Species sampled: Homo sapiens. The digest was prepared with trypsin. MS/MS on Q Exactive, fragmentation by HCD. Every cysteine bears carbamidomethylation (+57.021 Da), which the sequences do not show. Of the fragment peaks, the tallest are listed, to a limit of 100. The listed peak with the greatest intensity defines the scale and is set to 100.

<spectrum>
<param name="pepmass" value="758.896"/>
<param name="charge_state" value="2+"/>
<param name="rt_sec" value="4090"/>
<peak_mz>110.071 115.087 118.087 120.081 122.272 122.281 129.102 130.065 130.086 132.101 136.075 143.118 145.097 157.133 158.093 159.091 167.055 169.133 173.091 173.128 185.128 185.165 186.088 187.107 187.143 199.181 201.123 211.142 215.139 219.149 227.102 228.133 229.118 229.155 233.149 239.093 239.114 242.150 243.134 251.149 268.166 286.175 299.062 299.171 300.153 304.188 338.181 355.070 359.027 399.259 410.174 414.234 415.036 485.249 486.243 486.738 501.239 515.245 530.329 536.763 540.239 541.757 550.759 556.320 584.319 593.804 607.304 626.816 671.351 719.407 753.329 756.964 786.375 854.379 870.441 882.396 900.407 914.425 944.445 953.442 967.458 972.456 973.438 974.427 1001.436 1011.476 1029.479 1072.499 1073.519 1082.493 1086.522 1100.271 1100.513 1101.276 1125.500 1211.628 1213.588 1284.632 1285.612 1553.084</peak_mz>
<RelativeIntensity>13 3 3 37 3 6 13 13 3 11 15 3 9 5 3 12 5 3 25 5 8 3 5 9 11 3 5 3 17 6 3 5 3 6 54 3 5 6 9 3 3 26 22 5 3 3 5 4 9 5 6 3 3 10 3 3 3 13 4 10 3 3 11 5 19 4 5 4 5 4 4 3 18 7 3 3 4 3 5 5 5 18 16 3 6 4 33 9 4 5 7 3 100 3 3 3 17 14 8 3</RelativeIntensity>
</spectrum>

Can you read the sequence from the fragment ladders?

Precursor neutral mass is 1515.777 Da (m/z 758.896, charge state 2+).

Starting from water plus a proton (19.018), the y series reads from the C-terminus:
y1 132.101: +113.083 = L/I
y2 233.149: +101.048 = T
y3 304.188: +71.039 = A
From: last y ion; to: whole peptide (MH+); difference: 1212.60 = a stretch that the mass alone does not identify

In the b series, reading runs from the N-terminus and begins at a proton (1.007):
b? 485.249: +484.242 = a stretch that the mass alone does not identify
b? 584.319: +99.070 = V
b? 671.351: +87.032 = S
b? 786.375: +115.024 = D
b? 972.456: +186.081 = W
b? 1029.479: +57.023 = G
b? 1100.513: +71.034 = A
b? 1213.588: +113.075 = L/I
b? 1284.632: +71.044 = A
Gap from the last b ion to MH+ - H2O: 214.14 = a gap, perhaps L/I + T

Combined: [gap 484.242]VSDWGALATL. These steps give only the mass of each gap. Any L could be I.

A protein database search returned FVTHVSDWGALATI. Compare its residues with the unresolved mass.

Gap 484.242 -> FVTH (484.243)
Its calculated mass is 1515.772 Da, and the precursor gives 1515.777.

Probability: 99%
Annotation: H immonium 110.071, F immonium 120.081, y1 132.101, int AT-CO 145.097, int AL-CO 157.133, W immonium 159.091, int AT 173.091, int VT-CO 173.128, int AL 185.128, int VS 187.107, int VT 201.123, y2-H2O 215.139, a2 219.149, y2 233.149, int TH 239.114, int GAL 242.150, y3-H2O 286.175, y3 304.188, int VTH 338.181, y4-H2O 399.259, b4 485.249, b8^2 486.738, b9^2 515.245, b10-H2O^2 541.757, b10^2 550.759, a5 556.320, b5 584.319, b11^2 607.304, y12-H2O^2 626.816, b6 671.351, b7 786.375, b8 972.456, b9-H2O 1011.476, b9 1029.479, b10-H2O 1082.493, b10 1100.513, b11 1213.588, b12 1284.632